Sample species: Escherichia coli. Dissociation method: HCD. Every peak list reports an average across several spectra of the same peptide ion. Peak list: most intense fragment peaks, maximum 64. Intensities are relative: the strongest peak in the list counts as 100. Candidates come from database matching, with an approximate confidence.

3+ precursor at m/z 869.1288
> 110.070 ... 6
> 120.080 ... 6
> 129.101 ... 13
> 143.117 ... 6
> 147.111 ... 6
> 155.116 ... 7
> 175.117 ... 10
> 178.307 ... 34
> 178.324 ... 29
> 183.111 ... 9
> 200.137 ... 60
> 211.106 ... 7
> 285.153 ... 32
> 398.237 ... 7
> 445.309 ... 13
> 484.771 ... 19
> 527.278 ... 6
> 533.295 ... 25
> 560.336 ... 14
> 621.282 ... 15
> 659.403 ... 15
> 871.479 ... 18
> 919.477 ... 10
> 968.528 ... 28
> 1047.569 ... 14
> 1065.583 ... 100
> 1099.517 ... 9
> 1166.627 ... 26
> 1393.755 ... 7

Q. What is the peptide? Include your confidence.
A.
1. NLGIELTDDQLNITPPPN[Deamidated]VN[Deamidated]GLKK	0.99

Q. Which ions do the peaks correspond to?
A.
- 1065.583: y(10)
- 200.137: a(2)
- 285.153: b(3)
- 968.528: y(9)
- 1166.627: y(11)
- 533.295: y(10)²⁺
- 484.771: y(9)²⁺
- 871.479: y(8)
- 659.403: y(6)
- 621.282: internal-PPPN[Deamidated]VN[Deamidated]
- 560.336: y(5)
- 129.101: y(1)-H2O
- 445.309: y(4)
- 1099.517: b(10)
- 398.237: b(4)
- 211.106: b(2)-NH3
- 1393.755: y(13)
- 527.278: b(5)
- 147.111: y(1)

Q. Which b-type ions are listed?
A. b3, b4, b5 and b10.

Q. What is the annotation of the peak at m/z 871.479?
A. m/z 871.479, ion y(8), the last 8 residues (PNVNGLKK), charge 1+.

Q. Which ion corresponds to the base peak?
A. It is y(10) at m/z 1065.583: the last 10 residues (PPPNVNGLKK), charge 1+.

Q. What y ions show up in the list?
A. y1, y4, y5, y6, y8, y9, y10, y11 and y13.